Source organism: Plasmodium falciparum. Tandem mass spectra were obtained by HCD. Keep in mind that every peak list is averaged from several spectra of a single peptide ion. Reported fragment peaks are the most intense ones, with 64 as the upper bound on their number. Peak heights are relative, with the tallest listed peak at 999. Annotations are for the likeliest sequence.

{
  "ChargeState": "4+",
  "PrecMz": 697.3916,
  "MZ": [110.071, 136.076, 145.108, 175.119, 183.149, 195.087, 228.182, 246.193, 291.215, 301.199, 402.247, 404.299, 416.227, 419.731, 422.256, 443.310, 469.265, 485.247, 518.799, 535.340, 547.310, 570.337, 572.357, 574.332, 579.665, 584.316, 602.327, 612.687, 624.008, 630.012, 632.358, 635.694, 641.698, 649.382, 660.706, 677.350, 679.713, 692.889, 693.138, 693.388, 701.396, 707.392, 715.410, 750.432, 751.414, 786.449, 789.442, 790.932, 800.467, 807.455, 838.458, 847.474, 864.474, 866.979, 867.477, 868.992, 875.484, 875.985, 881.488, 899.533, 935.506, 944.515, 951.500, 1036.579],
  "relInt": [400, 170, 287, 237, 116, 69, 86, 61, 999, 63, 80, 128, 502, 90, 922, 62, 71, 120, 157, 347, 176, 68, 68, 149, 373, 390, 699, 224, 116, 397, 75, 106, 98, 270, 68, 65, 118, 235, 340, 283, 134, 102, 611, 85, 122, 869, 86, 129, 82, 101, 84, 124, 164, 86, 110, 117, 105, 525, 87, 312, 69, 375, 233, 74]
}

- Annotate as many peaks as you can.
  110.071 [Imm-H] | 145.108 [tag ion] | 195.087 [internal-HG] | 291.215 [y1] | 301.199 [b2] | 402.247 [internal-K(+144.10)E] | 416.227 [b3] | 422.256 [y2] | 443.310 [internal-GIK(+144.10)] | 485.247 [b4-H2O] | 518.799 [b9^2+] | 535.340 [y3] | 547.310 [b10^2+] | 572.357 [internal-GIK(+144.10)E] | 574.332 [a5] | 579.665 [b14^3+] | 602.327 [b5] | 612.687 [b15^3+] | 630.012 [y15^3+] | 632.358 [y4-NH3] | 641.698 [b16^3+] | 649.382 [y4] | 660.706 [b17^3+] | 679.713 [b18^3+] | 692.889 [p-H2O^4+] | 693.138 [p-NH3^4+] | 693.388 [p-NH3^4+ isotope] | 715.410 [b6] | 750.432 [y5] | 751.414 [b20^3+] | 786.449 [b7] | 789.442 [y6-H2O] | 790.932 [y12^2+] | 807.455 [y6] | 847.474 [y13^2+] | 864.474 [y7] | 866.979 [y14-H2O^2+] | 867.477 [y14-NH3^2+] | 868.992 [b14^2+] | 875.985 [y14^2+] | 899.533 [b8] | 935.506 [y15-H2O^2+] | 944.515 [y15^2+] | 951.500 [y8]

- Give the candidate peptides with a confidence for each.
  (+144.10)-VGDSVIAIHGIK(+144.10)EEVSGGTNLMK(+144.10)
Reliability: 99%

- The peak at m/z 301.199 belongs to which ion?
  mz=301.199; ion=b2; description=the first 2 residues (VG), charge 1+